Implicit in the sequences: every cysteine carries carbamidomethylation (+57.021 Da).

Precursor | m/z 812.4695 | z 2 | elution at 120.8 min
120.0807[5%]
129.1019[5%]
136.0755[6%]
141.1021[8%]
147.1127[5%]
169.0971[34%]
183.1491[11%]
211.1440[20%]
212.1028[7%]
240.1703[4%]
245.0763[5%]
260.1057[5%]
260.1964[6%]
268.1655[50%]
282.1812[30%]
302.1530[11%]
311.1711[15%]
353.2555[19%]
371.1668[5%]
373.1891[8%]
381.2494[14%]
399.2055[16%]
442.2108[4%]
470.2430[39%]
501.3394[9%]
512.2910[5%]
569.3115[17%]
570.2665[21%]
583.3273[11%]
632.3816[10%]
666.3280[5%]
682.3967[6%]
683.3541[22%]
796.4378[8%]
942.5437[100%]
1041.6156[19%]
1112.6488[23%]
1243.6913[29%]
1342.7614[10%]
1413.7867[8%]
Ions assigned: y8 = 942.5437, int(PAV) = 268.1655, int(PAVMA) = 470.2430, int(PA) = 169.0971, b3 = 282.1812, y11 = 1243.6913, y10 = 1112.6488, int(PNVMQI) = 683.3541, int(PNVMQ) = 570.2665, b2 = 211.1440, y9 = 1041.6156, a4 = 353.2555, int(PAVMAV) = 569.3115, int(PAVM) = 399.2055, int(VPN) = 311.1711, b4 = 381.2494, int(AVM) = 302.1530, a2 = 183.1491, b6 = 583.3273, y5 = 632.3816, y12 = 1342.7614, y4 = 501.3394, y13 = 1413.7867, int(PA-CO) = 141.1021, int(MQI) = 373.1891, int(PN) = 212.1028, b7 = 682.3967, y2 = 260.1964, y1 = 147.1127, b5 = 512.2910, y1-H2O = 129.1019, int(MQ) = 260.1057, int(PNVM) = 442.2108
Match: IPAVMAVPNVMQILK
Confidence: 99%
Modified residues: none
Calculated monoisotopic mass: 1622.9252 Da
Mass error: -0.5 ppm
Bond coverage: 10 of 14
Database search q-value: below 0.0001
Organism: Helicobacter cinaedi

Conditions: This one is from Helicobacter cinaedi CCUG 18818 = ATCC BAA-847. Proteins were cut into peptides with trypsin. Measurements were performed with Q Exactive HF as the instrument.